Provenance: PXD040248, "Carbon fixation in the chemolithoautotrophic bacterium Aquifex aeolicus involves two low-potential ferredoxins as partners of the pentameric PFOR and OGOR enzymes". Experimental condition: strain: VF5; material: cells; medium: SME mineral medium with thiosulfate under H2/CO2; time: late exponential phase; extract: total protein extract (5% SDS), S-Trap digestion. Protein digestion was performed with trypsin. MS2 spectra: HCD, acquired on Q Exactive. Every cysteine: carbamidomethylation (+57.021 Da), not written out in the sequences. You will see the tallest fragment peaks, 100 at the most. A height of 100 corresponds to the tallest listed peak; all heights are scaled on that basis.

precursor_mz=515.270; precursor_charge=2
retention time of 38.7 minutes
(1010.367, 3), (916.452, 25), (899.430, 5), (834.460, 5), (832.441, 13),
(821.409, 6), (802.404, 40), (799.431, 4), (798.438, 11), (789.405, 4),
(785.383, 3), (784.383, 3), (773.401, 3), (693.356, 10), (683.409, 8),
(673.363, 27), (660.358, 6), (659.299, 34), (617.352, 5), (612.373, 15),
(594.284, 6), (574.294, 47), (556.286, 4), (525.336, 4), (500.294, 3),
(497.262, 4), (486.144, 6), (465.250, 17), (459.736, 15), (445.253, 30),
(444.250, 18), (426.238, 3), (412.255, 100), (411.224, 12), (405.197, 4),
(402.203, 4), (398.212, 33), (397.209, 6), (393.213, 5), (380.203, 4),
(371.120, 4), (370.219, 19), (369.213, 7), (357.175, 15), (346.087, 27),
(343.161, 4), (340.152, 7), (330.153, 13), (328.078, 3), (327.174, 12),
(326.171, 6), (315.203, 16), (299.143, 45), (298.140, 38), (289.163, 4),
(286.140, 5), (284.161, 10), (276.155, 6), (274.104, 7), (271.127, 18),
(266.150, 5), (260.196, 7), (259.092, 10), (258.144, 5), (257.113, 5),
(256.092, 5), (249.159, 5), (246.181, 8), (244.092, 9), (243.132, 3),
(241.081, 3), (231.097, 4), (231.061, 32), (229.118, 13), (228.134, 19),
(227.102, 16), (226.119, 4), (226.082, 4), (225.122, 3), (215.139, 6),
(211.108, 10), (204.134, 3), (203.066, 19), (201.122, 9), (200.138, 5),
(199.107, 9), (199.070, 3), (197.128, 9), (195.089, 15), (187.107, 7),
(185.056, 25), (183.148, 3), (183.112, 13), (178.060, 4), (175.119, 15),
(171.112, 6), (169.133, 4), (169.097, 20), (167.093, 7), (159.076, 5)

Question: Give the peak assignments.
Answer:
- y1 +R, 175.119
- y2 +N, 289.163
- y4 +GV, 445.253
- y5 +E, 574.294
- y6 +V, 673.363
- y7 +E, 802.404
- y8 +N, 916.452
- b2 +IN, 228.134
- b3 +E, 357.175
- y3-H2O, 370.219
- y5-H2O, 556.286
- y7-NH3, 785.383
- y8-NH3, 899.430
- b2-NH3, 211.108
- b3-NH3, 340.152
- a2, 200.138
- int VEG, 286.140
- int NEV, 343.161

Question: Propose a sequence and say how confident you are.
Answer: INEVEGVNR (near certain)

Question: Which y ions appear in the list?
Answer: y1, y2, y4, y5, y6, y7 and y8.

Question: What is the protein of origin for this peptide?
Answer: GMP synthase [glutamine-hydrolyzing] (guaA, O66601), residues 486 to 494.

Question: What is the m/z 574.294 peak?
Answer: Identity of m/z 574.294: y5 - the last 5 residues (EGVNR), charge 1+.